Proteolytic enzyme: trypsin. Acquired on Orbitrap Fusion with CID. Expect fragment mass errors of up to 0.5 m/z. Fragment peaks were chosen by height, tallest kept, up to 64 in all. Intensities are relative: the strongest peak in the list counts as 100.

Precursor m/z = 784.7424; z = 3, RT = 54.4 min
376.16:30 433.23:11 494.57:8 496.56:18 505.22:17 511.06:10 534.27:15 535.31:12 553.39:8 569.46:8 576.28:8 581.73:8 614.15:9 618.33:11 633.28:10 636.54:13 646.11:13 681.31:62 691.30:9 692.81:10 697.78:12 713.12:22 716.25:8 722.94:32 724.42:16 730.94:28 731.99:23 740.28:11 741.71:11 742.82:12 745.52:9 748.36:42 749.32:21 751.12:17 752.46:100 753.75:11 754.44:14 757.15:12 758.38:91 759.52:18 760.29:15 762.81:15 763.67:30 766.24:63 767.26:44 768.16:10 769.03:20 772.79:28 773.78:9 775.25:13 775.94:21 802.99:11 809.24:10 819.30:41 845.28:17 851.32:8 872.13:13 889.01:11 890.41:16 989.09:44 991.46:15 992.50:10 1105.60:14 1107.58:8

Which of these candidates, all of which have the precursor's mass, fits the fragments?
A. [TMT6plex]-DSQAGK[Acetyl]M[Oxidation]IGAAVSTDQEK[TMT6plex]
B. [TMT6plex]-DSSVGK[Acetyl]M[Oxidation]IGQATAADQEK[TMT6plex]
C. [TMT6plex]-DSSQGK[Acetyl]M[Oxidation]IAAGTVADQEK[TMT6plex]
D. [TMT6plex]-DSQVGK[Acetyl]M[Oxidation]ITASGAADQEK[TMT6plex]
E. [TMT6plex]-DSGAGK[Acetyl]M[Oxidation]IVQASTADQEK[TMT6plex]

B = [TMT6plex]-DSSVGK[Acetyl]M[Oxidation]IGQATAADQEK[TMT6plex]. Matched b and y ions per candidate: 8 for A, 20 for B, 10 for C, 13 for D and 8 for E.

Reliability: 99%
Peaks accounted for: b13-H2O^2 (758.38), b11^2 or y11^2 (681.31), b17^2 (989.09), y4 (748.36), y5 (819.30), b12-H2O^2 (722.94), y1 (376.16), y4 13C (749.32), y2 (505.22), b6 (845.28), y6 (890.41), y7 (991.46), y12^2 (754.44), b4 (618.33), b14^2 (802.99), y3 (633.28), y7 13C (992.50), b8^2 (553.39), b9^2 (581.73)